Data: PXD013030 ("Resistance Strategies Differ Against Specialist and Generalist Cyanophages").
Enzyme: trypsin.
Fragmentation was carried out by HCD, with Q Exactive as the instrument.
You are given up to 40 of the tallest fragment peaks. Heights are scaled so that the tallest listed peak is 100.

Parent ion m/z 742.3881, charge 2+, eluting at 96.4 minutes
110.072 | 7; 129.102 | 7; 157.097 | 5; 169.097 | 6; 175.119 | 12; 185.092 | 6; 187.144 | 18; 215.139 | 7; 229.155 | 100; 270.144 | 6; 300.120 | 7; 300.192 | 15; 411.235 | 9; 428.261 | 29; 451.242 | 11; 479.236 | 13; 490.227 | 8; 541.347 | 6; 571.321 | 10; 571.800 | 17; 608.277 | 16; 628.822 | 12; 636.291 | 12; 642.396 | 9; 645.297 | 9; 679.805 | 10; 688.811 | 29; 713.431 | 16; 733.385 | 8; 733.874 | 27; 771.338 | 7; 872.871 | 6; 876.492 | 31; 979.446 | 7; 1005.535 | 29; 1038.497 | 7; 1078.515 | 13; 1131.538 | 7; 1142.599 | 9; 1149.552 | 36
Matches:
1) AGVNHEYATIPGVR	near certain
Modified residues: none; Monoisotopic mass: 1482.7579 Da; Precursor error: +2.5 ppm; Cleavages seen: 9 of 13; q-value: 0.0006; Termini: one end was not made by the enzyme; Order not shown by the fragments: A1-V3, P11-V13
Annotation:
175.119	y1
428.261	y4
541.347	y5
642.396	y6
713.431	y7
876.492	y8
1005.535	y9
1142.599	y10
571.800	y10^2
628.822	y11^2
479.236	b5
608.277	b6
771.338	b7
411.235	y4-17
1038.497	b10-18
451.242	a5
733.385	prec-18^2
733.874	prec-17^2
129.102	internal GV-28
157.097	internal GV
187.144	internal TI-28
215.139	internal TI
110.072	H immonium